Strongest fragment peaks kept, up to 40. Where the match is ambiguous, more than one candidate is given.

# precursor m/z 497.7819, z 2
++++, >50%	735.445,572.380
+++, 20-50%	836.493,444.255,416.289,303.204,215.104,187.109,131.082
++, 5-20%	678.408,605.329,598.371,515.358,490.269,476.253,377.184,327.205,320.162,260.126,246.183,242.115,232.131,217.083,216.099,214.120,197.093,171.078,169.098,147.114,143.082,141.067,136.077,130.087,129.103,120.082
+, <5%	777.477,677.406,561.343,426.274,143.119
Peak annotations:
y1 147.114
y2 246.183
y3 303.204
y4 416.289
y5 515.358
y6 572.380
y7 735.445
y8 836.493
b2 260.126
y1-18 129.103
y1-17 130.087
b2-18 242.115
a1 131.082
a2 232.131
internal YGV 320.162
internal GVIG 327.205
imm Y 136.077
Best hit: (cam)-TTYGVIGVK, 85%
Theoretical neutral mass: 993.5495 Da | Precursor mass error: -0.3 ppm | Explained intensity: 65% | Source protein: Small ribosomal subunit protein uS3 (rpsC, Q1Q151) | Residues: 191-199 | Species: Kuenenia stuttgartiensis

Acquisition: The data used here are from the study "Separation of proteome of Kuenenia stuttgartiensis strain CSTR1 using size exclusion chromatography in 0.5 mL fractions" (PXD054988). The sample was prepared from Candidatus Kuenenia stuttgartensis. Conditions of this sample: run type: fraction series; strain: CSTR1; material: cell extract; extract: size exclusion fraction F3 (0.5 mL); fraction: F3. Proteins were subjected to digestion with trypsin. Recorded with HCD fragmentation (instrument: Orbitrap Fusion).